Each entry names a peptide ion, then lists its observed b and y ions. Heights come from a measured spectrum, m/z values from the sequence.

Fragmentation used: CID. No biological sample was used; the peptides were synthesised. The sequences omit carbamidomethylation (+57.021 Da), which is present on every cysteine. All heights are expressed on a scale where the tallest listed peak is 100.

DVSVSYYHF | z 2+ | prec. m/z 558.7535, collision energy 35
166.086=2[y1+] 215.103=24[b2+] 302.135=10[b3+]
303.145=4[y2+] 401.203=10[b4+] 451.706=10[y7++]
466.208=14[y3+] 476.214=6[b8++] 488.235=10[b5+]
501.240=1[y8++] 629.272=19[y4+] 651.298=5[b6+]
716.304=87[y5+] 814.362=2[b7+] 815.372=20[y6+]
902.404=100[y7+] 951.421=7[b8+]

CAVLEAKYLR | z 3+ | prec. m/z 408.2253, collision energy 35
175.119=2[y1+] 226.137=2[y3++] 232.075=11[b2+]
288.203=5[y2+] 290.184=4[y4++] 325.703=100[y5++]
331.143=21[b3+] 386.705=2[b7++] 390.224=13[y6++]
444.228=3[b4+] 446.766=41[y7++] 451.266=27[y3+]
496.300=86[y8++] 531.819=42[y9++] 573.270=14[b5+]
579.361=2[y4+] 644.307=1[b6+] 650.398=3[y5+]
779.441=3[y6+]

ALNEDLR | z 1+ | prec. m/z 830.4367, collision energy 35
288.203=100[y2+] 299.171=2[b3+] 403.230=13[y3+]
428.214=2[b4+] 532.273=3[y4+] 543.241=11[b5+]
646.315=5[y5+] 656.325=8[b6+] 759.400=4[y6+]

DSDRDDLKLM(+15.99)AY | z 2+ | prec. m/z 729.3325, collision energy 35
253.118=3[y2+] 400.154=12[y3+] 474.194=6[b4+]
513.238=19[y4+] 529.759=72[b9++] 570.790=100[y9++]
589.221=22[b5+] 603.277=28[b10++] 628.303=6[y10++]
638.796=44[b11++] 641.333=12[y5+] 671.819=69[y11++]
704.248=69[b6+] 754.417=38[y6+] 817.332=56[b7+]
869.444=9[y7+] 945.427=56[b8+] 1058.511=22[b9+]

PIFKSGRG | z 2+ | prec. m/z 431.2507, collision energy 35
211.144=31[b2+] 289.162=7[y3+] 326.182=15[y6++]
358.213=18[b3+] 376.194=39[y4+] 382.724=15[y7++]
393.735=6[b7++] 486.307=8[b4+] 504.289=26[y5+]
573.340=2[b5+] 651.357=100[y6+] 764.441=6[y7+]

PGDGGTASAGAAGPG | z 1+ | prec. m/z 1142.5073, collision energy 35
384.151=3[b5+] 485.199=5[b6+] 500.246=2[y7+]
556.236=11[b7+] 587.278=7[y8+] 643.268=10[b8+]
658.315=6[y9+] 714.305=9[b9+] 759.363=8[y10+]
771.327=7[b10+] 816.385=8[y11+] 842.364=42[b11+]
873.406=13[y12+] 913.401=100[b12+] 970.422=62[b13+]
988.433=5[y13+] 1045.454=2[y14+] 1067.475=7[b14+]

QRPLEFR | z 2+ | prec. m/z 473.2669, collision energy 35
175.119=11[y1+] 285.167=5[b2+] 322.187=100[y2+]
382.220=2[b3+] 386.211=6[b6++] 409.238=1[y6++]
451.230=28[y3+] 495.304=7[b4+] 624.346=91[b5+]
661.367=11[y5+] 771.415=9[b6+]

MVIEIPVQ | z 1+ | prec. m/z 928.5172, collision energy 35
343.198=92[y3+] 344.200=7[b3+] 456.282=11[y4+]
473.243=51[b4+] 585.324=6[y5+] 586.327=100[b5+]
683.380=7[b6+] 698.408=4[y6+] 782.448=33[b7+]
797.477=2[y7+]